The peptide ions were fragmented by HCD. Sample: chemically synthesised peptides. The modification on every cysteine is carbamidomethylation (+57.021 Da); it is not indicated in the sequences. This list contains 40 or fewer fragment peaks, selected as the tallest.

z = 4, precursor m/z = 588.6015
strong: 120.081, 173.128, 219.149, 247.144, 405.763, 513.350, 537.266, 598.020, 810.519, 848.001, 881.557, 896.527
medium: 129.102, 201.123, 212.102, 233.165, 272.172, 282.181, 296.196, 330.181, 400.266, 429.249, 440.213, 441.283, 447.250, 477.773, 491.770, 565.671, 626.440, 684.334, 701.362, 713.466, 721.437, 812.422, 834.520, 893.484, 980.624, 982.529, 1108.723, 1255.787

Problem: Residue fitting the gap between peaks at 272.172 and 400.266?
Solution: The gap comes to 128.094. The residue that fits is lysine (K), residue mass 128.095.

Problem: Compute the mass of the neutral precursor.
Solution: Taking the proton mass 1.00728 off the m/z and then multiplying by 4 gives 2350.377 Da.

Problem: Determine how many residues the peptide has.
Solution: A total of 21 residues.

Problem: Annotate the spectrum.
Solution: 272.172: y2 +PR | 400.266: y3 +K | 513.350: y4 +L | 626.440: y5 +I | 713.466: y6 +S | 810.519: y7 +P | 405.763: y7++ | 881.557: y8 +A | 441.283: y8++ | 980.624: y9 +V | 1108.723: y10 +K | 1255.787: y11 +F | 848.001: y15++ | 565.671: y15+++ | 896.527: y16++ +P | 598.020: y16+++ | 247.144: b2 +VF | 429.249: b4-H2O | 219.149: a2 | 173.128: internal IS-CO | 201.123: internal IS | 212.102: internal PN | 440.213: internal PNLD | 537.266: internal PPNLD | 684.334: internal PPNLDF | 120.081: imm(F)

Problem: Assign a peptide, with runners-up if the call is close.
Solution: VFISLPPNLDFKVAPSILKPR (0.99)